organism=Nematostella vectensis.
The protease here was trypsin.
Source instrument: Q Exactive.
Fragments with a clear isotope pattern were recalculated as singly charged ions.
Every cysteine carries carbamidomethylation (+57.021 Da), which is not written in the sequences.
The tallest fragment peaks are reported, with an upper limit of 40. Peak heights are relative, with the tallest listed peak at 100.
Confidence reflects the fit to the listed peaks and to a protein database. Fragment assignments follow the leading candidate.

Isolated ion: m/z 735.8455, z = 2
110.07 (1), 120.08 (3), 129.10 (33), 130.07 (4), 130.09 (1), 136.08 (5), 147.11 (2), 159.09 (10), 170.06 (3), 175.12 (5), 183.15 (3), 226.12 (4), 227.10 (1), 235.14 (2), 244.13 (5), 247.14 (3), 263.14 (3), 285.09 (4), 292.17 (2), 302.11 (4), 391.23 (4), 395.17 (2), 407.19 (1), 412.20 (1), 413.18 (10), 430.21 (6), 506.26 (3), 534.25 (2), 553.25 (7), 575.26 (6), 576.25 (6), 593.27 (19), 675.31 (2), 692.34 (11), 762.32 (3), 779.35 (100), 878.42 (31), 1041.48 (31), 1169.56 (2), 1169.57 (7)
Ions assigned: 175.12 (y(1) +R); 553.25 (y(4) +FAC); 779.35 (y(6) +PE); 878.42 (y(7) +V); 1041.48 (y(8) +Y); 1169.57 (y(9) +K); 302.11 (b(2) +WD); 430.21 (b(3) +K); 593.27 (b(4) +Y); 692.34 (b(5) +V); 762.32 (y(6)-NH3); 412.20 (b(3)-H2O); 413.18 (b(3)-NH3); 575.26 (b(4)-H2O); 576.25 (b(4)-NH3); 675.31 (b(5)-NH3); 227.10 (PE internal); 235.14 (YV-CO internal); 244.13 (DK internal); 263.14 (YV internal); 292.17 (KY internal); 391.23 (KYV internal); 407.19 (DKY internal); 506.26 (DKYV internal); 120.08 (immonium F); 136.08 (immonium Y); 159.09 (immonium W)
Interpretation: WDKYVPEFACR [99%]
Modifications: only the fixed ones | Chemical formula: C68H95N17O18S | Calculated monoisotopic mass: 1469.6762 Da | Precursor mass error: +0.2 ppm | Backbone bonds with an ion: 6 of 10 | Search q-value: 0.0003 | From protein: Uncharacterized protein (NEMVEDRAFT_v1g243529, A7S8B2) | Protein's organism: Nematostella vectensis | Order not shown by the fragments: W1-D2, P6-E7, F8-C10